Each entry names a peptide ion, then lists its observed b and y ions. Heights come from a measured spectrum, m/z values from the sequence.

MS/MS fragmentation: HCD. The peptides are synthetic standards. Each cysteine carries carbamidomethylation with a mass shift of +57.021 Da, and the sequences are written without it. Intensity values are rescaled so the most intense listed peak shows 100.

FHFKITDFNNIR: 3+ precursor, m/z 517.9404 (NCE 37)
	175.119	27 y1+
	285.135	100 b2+
	288.203	13 y2+
	387.719	2 b6++
	402.246	28 y3+
	432.203	27 b3+
	445.232	3 b7++
	516.289	58 y4+
	560.298	6 b4+
	560.809	4 y9++
	634.343	2 y10++
	663.357	68 y5+
	673.382	5 b5+
	774.430	3 b6+
	778.384	41 y6+
	879.432	45 y7+
	889.457	3 b7+
	992.516	32 y8+
	1120.611	6 y9+
	1267.679	2 y10+

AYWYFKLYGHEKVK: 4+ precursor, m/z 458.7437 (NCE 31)
	147.113	31 y1+
	235.108	19 b2+
	246.181	15 y2+
	320.692	11 y5++
	349.203	8 y6++
	367.885	1 y9+++
	374.276	13 y3+
	416.908	5 y10+++
	421.187	2 b3+
	430.735	14 y7++
	471.263	19 y11+++
	487.277	22 y8++
	503.319	18 y4+
	533.289	42 y12+++
	551.324	40 y9++
	587.643	11 y13+++
	624.859	76 y10++
	640.378	9 y5+
	697.399	42 y6+
	706.390	100 y11++
	799.430	21 y12++
	860.462	35 y7+
	973.547	27 y8+
	1101.641	7 y9+
	1248.710	3 y10+

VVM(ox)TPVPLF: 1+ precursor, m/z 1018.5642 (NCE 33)
	166.086	2 y1+
	199.144	11 b2+
	279.170	6 y2+
	346.180	56 b3+
	376.223	100 y3+
	447.227	47 b4+
	475.292	4 y4+
	544.280	25 b5+
	572.344	17 y5+
	643.348	22 b6+
	673.392	6 y6+
	853.485	4 b8+

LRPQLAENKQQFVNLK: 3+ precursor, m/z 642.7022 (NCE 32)
	147.113	65 y1+
	248.156	3 b4++
	260.197	32 y2+
	270.192	59 b2+
	304.698	15 b5++
	340.216	14 b6++
	374.240	59 y3+
	404.737	4 b7++
	438.751	4 y7++
	473.308	32 y4+
	495.304	43 b4+
	502.798	15 y8++
	525.806	10 b9++
	559.819	20 y9++
	589.836	48 b10++
	608.388	57 b5+
	620.377	57 y5+
	624.341	4 y10++
	653.865	31 b11++
	679.425	67 b6+
	716.401	3 y12++
	727.399	28 b12++
	748.435	68 y6+
	776.933	16 b13++
	808.468	100 b7+
	828.957	18 y14++
	833.955	28 b14++
	876.494	74 y7+
	890.497	13 b15++
	922.510	83 b8+
	1004.589	15 y8+
	1050.605	55 b9+
	1118.632	10 y9+
	1178.664	8 b10+
	1247.674	4 y10+

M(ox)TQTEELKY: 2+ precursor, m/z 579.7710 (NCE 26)
	182.081	59 y1+
	249.090	67 b2+
	310.176	100 y2+
	377.149	30 b3+
	423.260	43 y3+
	455.729	4 y7++
	478.197	17 b4+
	489.234	18 b8++
	506.253	2 y8++
	552.303	28 y4+
	607.239	14 b5+
	681.345	35 y5+
	736.282	40 b6+
	782.393	97 y6+
	849.366	40 b7+
	910.452	86 y7+
	977.461	7 b8+
	1011.499	39 y8+

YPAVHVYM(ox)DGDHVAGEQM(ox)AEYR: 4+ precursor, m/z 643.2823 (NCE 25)
	261.123	17 b2+
	338.182	17 y2+
	343.152	17 y5++
	407.182	17 y6++
	467.225	33 y3+
	467.868	17 b12+++
	524.570	17 b14+++
	538.262	67 y4+
	586.591	17 b16+++
	629.277	25 b17+++
	678.289	42 b18+++
	685.297	33 y5+
	701.298	17 b12++
	770.669	50 y20+++
	797.334	25 y14++
	803.020	100 y21+++
	813.356	17 y6+
	879.383	58 b16++
	943.412	67 b17++
	999.420	17 y8+
	1070.457	25 y9+

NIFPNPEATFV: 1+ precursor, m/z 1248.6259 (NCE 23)
	375.203	5 b3+
	586.298	4 b5+
	663.335	38 y6+
	812.394	11 b7+
	874.430	100 y8+
	883.431	18 b8+
	984.479	20 b9+
	1021.499	41 y9+
	1131.547	26 b10+

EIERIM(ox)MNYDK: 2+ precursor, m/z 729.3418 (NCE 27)
	147.113	100 y1+
	243.134	8 b2+
	262.140	87 y2+
	425.203	53 y3+
	528.278	10 b4+
	539.246	30 y4+
	543.757	29 y8++
	598.776	10 b9++
	641.362	8 b5+
	664.820	34 y10++
	670.286	30 y5+
	788.397	31 b6+
	817.322	8 y6+
	919.438	33 b7+
	1033.480	52 b8+
	1196.544	48 b9+
	1311.571	99 b10+

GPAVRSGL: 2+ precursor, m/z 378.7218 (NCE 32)
	132.102	2 y1+
	155.081	19 b2+
	226.119	5 b3+
	276.155	1 y3+
	350.211	12 y7++
	432.257	10 y4+
	531.325	32 y5+
	568.320	1 b6+
	602.362	100 y6+
	625.342	1 b7+
	699.415	2 y7+

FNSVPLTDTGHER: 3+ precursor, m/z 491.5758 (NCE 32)
	175.119	12 y1+
	221.114	2 y3++
	249.625	2 y4++
	262.119	30 b2+
	300.148	7 y5++
	304.162	3 y2+
	349.151	14 b3+
	357.662	3 y6++
	408.186	15 y7++
	441.220	6 y3+
	448.219	5 b4+
	464.728	12 y8++
	498.242	14 y4+
	513.254	100 y9++
	562.788	4 y10++
	599.290	37 y5+
	714.317	23 y6+
	815.364	77 y7+
	928.448	24 y8+
	1025.501	37 y9+

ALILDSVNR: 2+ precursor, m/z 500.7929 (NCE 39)
	175.119	38 y1+
	185.128	52 b2+
	289.162	8 y2+
	298.213	12 b3+
	388.230	4 y3+
	475.262	100 y4+
	590.289	44 y5+
	703.373	75 y6+
	816.457	43 y7+

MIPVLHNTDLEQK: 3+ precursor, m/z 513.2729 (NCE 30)
	147.113	6 y1+
	245.132	13 b2+
	275.171	8 y2+
	404.214	3 y3+
	492.741	14 y8++
	517.298	8 y4+
	549.283	21 y9++
	598.817	10 y10++
	632.325	5 y5+
	647.344	100 y11++
	703.886	2 y12++
	733.373	6 y6+
	847.416	14 y7+
	984.474	15 y8+
	1097.559	10 y9+

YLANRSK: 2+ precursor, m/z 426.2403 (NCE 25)
	147.113	2 y1+
	234.145	1 y2+
	277.155	19 b2+
	288.167	4 y5++
	344.709	15 y6++
	348.192	2 b3+
	504.289	9 y4+
	575.326	100 y5+
	688.410	21 y6+
	705.368	2 b6+